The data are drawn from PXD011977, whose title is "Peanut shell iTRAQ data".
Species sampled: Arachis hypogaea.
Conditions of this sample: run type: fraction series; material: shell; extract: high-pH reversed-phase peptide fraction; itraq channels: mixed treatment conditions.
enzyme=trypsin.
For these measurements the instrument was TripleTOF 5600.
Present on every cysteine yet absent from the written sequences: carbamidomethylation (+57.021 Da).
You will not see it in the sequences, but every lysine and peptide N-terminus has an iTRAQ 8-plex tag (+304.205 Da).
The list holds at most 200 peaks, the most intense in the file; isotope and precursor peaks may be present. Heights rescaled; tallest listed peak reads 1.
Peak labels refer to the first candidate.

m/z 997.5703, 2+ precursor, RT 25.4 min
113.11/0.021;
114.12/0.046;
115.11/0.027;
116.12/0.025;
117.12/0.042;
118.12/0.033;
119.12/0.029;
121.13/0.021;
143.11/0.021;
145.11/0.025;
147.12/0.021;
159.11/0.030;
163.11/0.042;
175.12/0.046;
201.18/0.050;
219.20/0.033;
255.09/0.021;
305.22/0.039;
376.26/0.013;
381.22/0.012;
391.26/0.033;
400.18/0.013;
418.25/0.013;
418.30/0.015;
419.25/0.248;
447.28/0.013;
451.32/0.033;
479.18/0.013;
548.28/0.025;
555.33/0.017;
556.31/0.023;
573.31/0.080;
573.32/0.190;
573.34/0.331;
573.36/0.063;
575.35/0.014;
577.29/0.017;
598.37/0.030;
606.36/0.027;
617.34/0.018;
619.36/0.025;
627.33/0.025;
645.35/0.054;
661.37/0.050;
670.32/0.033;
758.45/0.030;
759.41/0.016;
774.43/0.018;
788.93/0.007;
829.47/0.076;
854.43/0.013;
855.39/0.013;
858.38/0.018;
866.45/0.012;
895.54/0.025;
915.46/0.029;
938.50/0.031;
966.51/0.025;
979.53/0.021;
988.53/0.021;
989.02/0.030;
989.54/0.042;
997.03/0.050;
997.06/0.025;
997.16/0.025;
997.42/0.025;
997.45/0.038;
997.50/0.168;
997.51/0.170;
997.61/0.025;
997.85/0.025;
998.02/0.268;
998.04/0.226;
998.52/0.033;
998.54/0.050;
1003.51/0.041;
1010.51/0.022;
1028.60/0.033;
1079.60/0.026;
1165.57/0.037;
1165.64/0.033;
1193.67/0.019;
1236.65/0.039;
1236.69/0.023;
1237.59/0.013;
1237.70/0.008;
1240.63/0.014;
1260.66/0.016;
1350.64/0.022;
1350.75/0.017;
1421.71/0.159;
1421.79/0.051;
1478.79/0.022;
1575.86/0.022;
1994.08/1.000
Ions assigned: tag reporter = 113.11, tag reporter = 114.12, tag reporter = 115.11, tag reporter = 116.12, tag reporter = 117.12, tag reporter = 118.12, tag reporter = 119.12, a1 = 391.26, b1 = 419.25, internal-PELAH = 548.28, y5-H2O = 555.33, y5-NH3 = 556.31, y5 = 573.34, b3-H2O = 627.33, b3 = 645.35, b4 = 758.45, b5 = 829.47, precursor-H2O++ = 988.53, precursor-NH3++ = 989.02, b7 = 1079.60, y10 = 1165.64, y11 = 1236.65, b10 = 1421.79, y13 = 1478.79, y14 = 1575.86
Peptide: NPELAHILNDPSTLR
ID confidence: high
Mods: only the fixed ones
Elemental formula: C80[13C]7H144N25[15N]O27
Theoretical neutral mass: 1993.0899 Da
Error: +18.1 ppm
Bond coverage: 7 of 14
Measured neutral mass: 1993.126 Da